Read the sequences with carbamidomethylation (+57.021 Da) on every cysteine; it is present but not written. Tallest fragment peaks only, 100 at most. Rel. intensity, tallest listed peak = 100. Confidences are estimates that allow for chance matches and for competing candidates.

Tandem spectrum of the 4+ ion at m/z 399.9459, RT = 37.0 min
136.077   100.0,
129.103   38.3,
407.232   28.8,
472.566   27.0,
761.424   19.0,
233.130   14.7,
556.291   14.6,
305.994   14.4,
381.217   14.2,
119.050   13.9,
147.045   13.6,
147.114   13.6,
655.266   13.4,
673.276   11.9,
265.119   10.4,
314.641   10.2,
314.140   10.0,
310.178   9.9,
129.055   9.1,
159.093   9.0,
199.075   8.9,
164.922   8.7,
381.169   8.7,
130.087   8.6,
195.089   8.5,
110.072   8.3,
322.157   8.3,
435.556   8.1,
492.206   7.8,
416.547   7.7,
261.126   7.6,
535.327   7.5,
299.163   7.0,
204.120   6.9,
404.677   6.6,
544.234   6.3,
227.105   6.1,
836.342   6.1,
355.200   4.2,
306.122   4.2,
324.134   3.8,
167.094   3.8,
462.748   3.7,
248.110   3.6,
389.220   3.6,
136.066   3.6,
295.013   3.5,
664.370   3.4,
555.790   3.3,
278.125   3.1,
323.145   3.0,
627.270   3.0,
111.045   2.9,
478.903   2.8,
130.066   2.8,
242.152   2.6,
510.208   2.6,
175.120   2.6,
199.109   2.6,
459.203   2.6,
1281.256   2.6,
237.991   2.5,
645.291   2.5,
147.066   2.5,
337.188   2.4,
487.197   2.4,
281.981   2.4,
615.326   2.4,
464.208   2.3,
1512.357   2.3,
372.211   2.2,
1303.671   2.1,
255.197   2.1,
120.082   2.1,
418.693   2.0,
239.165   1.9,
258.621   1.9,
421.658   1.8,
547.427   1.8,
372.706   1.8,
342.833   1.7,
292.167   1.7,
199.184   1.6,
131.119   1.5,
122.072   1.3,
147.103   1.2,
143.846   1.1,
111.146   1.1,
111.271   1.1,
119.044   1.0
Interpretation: YEGHWYPEKPYK
Confidence: almost certain
PTMs: none
Formula: C78H101N17O20
Theoretical neutral mass: 1595.7409 Da
Mass error: +8.5 ppm
Matched intensity: 63%
Bond coverage: 10 of 11
Neutral mass: 1595.754 Da
Ion assignments:
110.072: imm H
129.103: y1-H2O
130.087: y1-NH3
136.077: imm Y
147.114: y1
159.093: imm W
167.094: internal-GH-CO
195.089: internal-GH
199.109: internal-PE-CO
204.120: y3^2
227.105: internal-PE
233.130: internal-YP-CO
261.126: internal-YP
265.119: a2
292.167: y2-H2O
306.122: internal-EGH-H2O
310.178: y2
324.134: internal-EGH
337.188: internal-PEK-H2O
355.200: internal-PEK
372.211: y6-H2O^2
372.706: y6-NH3^2
381.169: internal-GHW
381.217: y6^2
389.220: y3-H2O
407.232: y3
416.547: y9^3
435.556: y10^3
459.203: a4
462.748: y7^2
487.197: b4
535.327: y4
544.234: internal-GHWY
555.790: y8^2
655.266: b5-H2O
664.370: y5
673.276: b5
761.424: y6
836.342: b6

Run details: Sample from Homo sapiens. Proteolytic enzyme: trypsin. Fragmented using HCD.